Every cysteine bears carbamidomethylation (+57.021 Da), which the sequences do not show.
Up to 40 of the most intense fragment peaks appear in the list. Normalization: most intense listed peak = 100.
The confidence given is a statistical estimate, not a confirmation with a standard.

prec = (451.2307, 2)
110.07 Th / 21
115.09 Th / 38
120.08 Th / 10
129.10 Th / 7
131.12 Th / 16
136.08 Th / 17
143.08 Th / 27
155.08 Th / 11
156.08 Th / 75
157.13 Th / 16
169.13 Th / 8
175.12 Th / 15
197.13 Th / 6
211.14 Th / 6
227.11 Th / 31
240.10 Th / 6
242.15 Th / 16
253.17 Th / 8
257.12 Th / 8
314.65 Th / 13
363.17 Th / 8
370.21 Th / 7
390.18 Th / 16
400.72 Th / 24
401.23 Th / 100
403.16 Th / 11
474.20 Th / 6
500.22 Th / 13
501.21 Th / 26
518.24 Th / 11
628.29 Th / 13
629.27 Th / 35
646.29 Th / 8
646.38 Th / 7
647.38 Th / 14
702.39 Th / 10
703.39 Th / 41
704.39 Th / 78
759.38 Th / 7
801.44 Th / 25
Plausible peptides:
  AALQQYAH (0.99)
Mods: none
Formula: C40H60N12O12
Calculated mass: 900.4454 Da
Matched intensity: 41%
Bonds covered: 5 of 7
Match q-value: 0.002
Peptide ends: one end was not made by the enzyme
Residues the ladder does not order: L3-Q4
Explained peaks: 156.08 [y1] | 115.09 [a2] | 629.27 [y5-NH3] | 227.11 [y2] | 143.08 [b2] | 501.21 [y4-NH3] | 110.07 [imm H] | 136.08 [imm Y] | 390.18 [y3] | 500.22 [y4-H2O] | 518.24 [y4] | 363.17 [internal QYA] | 759.38 [y6] | 370.21 [internal LQQ]

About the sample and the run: Protease for the digest: trypsin. The instrument in this experiment was Q Exactive; ions were fragmented by HCD.